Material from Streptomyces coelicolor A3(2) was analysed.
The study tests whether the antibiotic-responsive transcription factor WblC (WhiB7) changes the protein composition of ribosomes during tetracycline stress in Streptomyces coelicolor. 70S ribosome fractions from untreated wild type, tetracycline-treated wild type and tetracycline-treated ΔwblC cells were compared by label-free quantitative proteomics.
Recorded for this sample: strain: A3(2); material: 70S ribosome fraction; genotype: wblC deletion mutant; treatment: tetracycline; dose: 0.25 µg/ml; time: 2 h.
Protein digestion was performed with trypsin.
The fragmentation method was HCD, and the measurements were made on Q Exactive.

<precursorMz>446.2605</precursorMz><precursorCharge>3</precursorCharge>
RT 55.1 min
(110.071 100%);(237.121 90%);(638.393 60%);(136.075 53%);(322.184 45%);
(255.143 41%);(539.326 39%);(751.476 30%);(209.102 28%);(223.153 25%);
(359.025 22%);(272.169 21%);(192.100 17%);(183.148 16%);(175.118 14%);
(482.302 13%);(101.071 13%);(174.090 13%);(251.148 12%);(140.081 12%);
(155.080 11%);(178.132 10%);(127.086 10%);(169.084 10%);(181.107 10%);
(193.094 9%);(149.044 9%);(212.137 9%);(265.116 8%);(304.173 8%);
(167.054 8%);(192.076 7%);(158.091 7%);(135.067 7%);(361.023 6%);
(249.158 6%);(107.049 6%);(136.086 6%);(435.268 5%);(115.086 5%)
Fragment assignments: y1+ +R (175.12), y2+ +P (272.17), y4+ +PI (482.30), y5+ +G (539.33), y6+ +V (638.39), y7+ +I (751.48), b2+ +TY (265.12), y1-NH3+ (158.09), y2-NH3+ (255.14), a2+ (237.12), int. GP-CO (127.09), int. GP (155.08), int. AH-CO (181.11), int. AH (209.10), int. HI-CO (223.15), int. HI (251.15), int. LAH (322.18), int. LAHI (435.27), imm H (110.07), imm Y (136.08)
Likeliest peptide: TYLAHIVGPIPR (0.99)
Modifications: none; Monoisotopic mass: 1335.7663 Da; Error: -5.0 ppm; Intensity explained: 76%; Bonds covered: 7 of 11; Protein match: Pseudouridine synthase (SCO1768, Q9S232); Protein positions: 265-276; Protein's organism: Streptomyces coelicolor